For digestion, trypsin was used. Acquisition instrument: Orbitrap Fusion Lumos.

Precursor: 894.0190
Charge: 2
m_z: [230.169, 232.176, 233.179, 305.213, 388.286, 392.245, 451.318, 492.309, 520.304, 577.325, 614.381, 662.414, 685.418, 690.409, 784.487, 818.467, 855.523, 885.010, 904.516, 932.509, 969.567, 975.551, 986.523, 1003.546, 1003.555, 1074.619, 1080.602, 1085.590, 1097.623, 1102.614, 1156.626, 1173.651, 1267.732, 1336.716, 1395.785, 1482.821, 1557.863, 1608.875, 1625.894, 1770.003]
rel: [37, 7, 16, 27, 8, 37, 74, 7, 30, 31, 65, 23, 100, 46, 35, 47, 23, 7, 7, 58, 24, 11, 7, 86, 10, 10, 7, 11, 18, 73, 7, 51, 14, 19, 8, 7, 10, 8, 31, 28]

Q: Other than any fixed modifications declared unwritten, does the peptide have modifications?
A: Yes, this peptide has a TMTpro tag on the N-terminus and a TMTpro tag on K11.

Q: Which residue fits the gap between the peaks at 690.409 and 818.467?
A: The match is glutamine (Q): gap 128.058, residue mass 128.059.

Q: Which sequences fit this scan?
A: (+304.21)-SQGLQNAVAYK(+304.21) [99%]

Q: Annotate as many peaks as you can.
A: 685.418 y3, 1003.546 b7, 451.318 y1, 1102.614 b8, 614.381 y2, 932.509 b6, 1173.651 b9, 818.467 b5, 690.409 b4, 392.245 b1, 784.487 y4, 577.325 b3, 520.304 b2, 305.213 intact tag, 969.567 y6, 855.523 y5, 662.414 a4, 1336.716 b10, 1097.623 y7, 1267.732 y9, 975.551 a7, 1085.590 b8-NH3, 1074.619 a8, 1395.785 y10, 492.309 a2, 904.516 a6, 1156.626 b9-NH3, 1080.602 y7-NH3, 885.010 p-H2O++, 986.523 b7-NH3

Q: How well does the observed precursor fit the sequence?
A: A theoretical m/z of 894.0190 puts the error at 0.0 ppm.